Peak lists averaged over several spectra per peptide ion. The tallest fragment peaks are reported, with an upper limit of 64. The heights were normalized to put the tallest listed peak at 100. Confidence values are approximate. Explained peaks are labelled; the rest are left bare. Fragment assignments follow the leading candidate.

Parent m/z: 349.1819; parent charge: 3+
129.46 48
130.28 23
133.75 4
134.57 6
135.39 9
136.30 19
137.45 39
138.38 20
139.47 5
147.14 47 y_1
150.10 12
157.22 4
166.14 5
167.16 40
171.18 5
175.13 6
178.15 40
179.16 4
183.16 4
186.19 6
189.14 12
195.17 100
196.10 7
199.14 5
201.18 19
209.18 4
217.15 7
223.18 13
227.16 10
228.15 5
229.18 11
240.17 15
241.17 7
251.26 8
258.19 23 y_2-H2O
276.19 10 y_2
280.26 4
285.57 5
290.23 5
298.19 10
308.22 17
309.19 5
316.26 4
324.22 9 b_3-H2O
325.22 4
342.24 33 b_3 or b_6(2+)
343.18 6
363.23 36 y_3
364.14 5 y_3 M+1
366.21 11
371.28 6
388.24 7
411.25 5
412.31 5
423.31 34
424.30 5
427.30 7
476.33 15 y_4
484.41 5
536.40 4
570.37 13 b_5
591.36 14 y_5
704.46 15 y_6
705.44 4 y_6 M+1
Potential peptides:
  FGHIDISEK (prob. 99%)
Theoretical neutral mass: 1044.5240 Da; Bonds covered: 6 of 8; Residues whose order the peaks leave open: F1-H3

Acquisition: Species of origin: Zea mays. Peptide fragmentation: HCD. MS2 resolution: low (0.5 m/z tolerance).